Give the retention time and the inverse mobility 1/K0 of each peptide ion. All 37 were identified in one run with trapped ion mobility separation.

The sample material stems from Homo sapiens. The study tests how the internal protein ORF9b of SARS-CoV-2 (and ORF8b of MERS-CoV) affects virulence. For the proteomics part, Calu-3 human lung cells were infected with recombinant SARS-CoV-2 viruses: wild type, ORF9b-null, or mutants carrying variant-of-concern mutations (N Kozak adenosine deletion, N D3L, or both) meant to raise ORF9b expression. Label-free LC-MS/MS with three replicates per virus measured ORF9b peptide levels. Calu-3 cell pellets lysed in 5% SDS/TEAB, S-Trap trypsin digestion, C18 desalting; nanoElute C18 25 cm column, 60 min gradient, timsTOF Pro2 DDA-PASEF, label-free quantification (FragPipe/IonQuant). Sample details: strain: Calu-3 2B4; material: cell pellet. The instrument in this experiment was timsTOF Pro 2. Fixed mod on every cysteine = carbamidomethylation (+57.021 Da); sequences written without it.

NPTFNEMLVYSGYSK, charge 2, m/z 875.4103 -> 1/K0 1.087, RT 41.7 min
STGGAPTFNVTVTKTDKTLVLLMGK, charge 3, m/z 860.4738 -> 1/K0 1.044, RT 43.4 min
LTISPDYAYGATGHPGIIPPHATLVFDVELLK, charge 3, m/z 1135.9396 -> 1/K0 1.207, RT 50.4 min
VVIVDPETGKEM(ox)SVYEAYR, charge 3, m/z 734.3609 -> 1/K0 1.002, RT 34.6 min
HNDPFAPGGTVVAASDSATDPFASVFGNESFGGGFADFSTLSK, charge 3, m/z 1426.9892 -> 1/K0 1.234, RT 54.3 min
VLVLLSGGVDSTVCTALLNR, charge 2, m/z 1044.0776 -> 1/K0 1.225, RT 49.9 min
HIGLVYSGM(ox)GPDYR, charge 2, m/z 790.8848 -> 1/K0 1.010, RT 27.7 min
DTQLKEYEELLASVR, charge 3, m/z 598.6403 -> 1/K0 0.860, RT 45.9 min
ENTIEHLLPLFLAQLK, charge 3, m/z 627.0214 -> 1/K0 0.898, RT 54.2 min
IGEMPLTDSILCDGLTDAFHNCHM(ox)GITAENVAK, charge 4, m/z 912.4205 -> 1/K0 1.059, RT 47.7 min
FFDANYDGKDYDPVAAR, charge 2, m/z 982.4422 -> 1/K0 1.112, RT 35.3 min
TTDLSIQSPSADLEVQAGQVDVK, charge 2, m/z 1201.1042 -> 1/K0 1.309, RT 41.3 min
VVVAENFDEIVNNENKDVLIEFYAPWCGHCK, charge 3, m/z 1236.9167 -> 1/K0 1.329, RT 50.9 min
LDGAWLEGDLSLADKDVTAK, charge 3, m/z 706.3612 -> 1/K0 0.969, RT 44.5 min
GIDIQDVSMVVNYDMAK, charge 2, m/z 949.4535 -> 1/K0 1.144, RT 48.1 min
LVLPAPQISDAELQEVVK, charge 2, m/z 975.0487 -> 1/K0 1.197, RT 47.9 min
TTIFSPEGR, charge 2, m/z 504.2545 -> 1/K0 0.815, RT 24.3 min
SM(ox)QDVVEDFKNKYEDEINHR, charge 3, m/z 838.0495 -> 1/K0 0.971, RT 34.1 min
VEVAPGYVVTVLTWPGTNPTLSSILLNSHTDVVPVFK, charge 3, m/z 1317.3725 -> 1/K0 1.189, RT 57.2 min
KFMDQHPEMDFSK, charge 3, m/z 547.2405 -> 1/K0 0.859, RT 25.4 min
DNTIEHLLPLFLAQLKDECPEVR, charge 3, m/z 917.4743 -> 1/K0 1.121, RT 53.9 min
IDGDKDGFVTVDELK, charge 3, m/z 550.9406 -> 1/K0 0.798, RT 34.3 min
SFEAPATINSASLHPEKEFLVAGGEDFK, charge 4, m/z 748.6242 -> 1/K0 1.029, RT 42.0 min
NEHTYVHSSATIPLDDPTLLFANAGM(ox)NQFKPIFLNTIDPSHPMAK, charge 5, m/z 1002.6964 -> 1/K0 1.194, RT 50.2 min
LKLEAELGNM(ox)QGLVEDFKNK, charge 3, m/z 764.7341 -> 1/K0 1.025, RT 37.3 min
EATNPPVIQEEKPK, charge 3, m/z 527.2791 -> 1/K0 0.855, RT 17.8 min
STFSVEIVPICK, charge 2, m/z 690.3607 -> 1/K0 0.971, RT 42.0 min
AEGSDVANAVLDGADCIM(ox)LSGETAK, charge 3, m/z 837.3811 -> 1/K0 1.024, RT 44.0 min
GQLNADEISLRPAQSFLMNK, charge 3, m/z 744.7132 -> 1/K0 0.921, RT 42.0 min
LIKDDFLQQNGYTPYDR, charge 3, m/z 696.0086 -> 1/K0 0.873, RT 36.8 min
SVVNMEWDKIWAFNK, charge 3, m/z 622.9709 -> 1/K0 0.858, RT 46.9 min
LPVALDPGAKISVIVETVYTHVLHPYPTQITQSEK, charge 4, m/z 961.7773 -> 1/K0 1.096, RT 54.7 min
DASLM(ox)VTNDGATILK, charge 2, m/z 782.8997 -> 1/K0 1.049, RT 37.2 min
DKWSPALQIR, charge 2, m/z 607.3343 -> 1/K0 0.917, RT 30.5 min
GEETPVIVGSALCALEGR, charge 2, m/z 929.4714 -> 1/K0 1.087, RT 48.3 min
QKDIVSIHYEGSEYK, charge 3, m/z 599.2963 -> 1/K0 0.870, RT 23.0 min
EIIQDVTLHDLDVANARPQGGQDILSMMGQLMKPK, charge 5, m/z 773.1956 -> 1/K0 1.034, RT 51.4 min